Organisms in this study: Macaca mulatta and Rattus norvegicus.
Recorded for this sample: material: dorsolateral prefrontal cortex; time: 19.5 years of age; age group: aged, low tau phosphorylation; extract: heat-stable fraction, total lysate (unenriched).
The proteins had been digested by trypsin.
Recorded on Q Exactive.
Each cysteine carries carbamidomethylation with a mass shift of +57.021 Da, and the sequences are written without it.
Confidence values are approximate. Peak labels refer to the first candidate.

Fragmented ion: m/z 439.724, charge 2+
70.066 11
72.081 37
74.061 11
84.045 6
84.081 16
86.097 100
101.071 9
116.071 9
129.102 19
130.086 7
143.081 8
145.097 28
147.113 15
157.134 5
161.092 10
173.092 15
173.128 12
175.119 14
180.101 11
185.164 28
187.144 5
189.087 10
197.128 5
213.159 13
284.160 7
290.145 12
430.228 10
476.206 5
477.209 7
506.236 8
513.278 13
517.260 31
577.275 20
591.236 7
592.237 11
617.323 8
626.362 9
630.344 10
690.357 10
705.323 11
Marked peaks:
175.119 → y1
506.236 → y4
577.275 → y5
690.357 → y6
189.087 → b2
513.278 → y5-CH4SO
626.362 → y6-CH4SO
284.160 → b3-H2O
161.092 → a2
70.066 → imm P
74.061 → imm T
86.097 → imm L/I
Candidate: STLAM[Oxidation]SPR
Chance of being right: 95%
Modifications: oxidation on M5; Elemental formula: C35H63N11O13S; Monoisotopic mass: 877.4328 Da; Cleavages seen: 4 of 7; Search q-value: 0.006; Precursor neutral mass: 877.433 Da